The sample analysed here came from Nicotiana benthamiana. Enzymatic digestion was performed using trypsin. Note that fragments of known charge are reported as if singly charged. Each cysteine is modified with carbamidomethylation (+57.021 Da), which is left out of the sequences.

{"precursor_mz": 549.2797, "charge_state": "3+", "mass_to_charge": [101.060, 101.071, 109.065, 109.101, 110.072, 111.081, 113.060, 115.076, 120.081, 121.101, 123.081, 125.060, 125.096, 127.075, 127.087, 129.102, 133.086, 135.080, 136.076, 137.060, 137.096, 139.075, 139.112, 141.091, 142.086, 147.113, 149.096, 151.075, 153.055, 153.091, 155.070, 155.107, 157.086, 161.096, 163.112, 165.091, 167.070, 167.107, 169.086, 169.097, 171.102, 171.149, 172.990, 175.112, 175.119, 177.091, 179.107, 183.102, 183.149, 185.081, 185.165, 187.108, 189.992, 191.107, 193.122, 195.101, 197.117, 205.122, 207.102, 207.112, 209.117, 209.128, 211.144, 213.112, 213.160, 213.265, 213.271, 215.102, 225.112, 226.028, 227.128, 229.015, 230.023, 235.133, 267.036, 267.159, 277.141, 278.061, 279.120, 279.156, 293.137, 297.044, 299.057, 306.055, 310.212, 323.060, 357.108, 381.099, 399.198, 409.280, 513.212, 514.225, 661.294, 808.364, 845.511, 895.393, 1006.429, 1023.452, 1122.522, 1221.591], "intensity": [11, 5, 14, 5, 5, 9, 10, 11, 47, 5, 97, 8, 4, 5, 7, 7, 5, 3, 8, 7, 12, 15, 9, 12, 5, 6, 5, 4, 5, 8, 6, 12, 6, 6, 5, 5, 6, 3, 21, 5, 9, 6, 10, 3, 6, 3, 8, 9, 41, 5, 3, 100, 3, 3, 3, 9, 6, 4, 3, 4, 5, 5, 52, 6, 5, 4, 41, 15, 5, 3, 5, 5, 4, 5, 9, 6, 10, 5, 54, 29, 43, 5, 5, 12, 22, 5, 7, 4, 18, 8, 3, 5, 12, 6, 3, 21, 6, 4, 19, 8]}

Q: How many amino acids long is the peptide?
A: Residues: 14.

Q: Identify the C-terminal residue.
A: Lysine, i.e. K.

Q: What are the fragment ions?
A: 147.113 y1, 399.198 y3, 514.225 y4, 661.294 y5, 808.364 y6, 895.393 y7, 1023.452 y8, 1122.522 y9, 1221.591 y10, 215.102 b2, 129.102 y1-H2O, 1006.429 y8-NH3, 187.108 a2, 310.212 int VPL, 409.280 int VPLV, 101.071 immonium Q, 110.072 immonium H, 120.081 immonium F

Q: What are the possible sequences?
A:
  DVPLVVQSFFDHDK (firm, 99%)

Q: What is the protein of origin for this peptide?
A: Uncharacterized acetyltransferase At3g50280 (LOC104225117, A0A1U7W573, Nicotiana sylvestris), residues 128 to 141; number of other genes with the same peptide: 2.

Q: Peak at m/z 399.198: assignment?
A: At m/z 399.198 the ion is y3, which denotes the last 3 residues (HDK), charge 1+.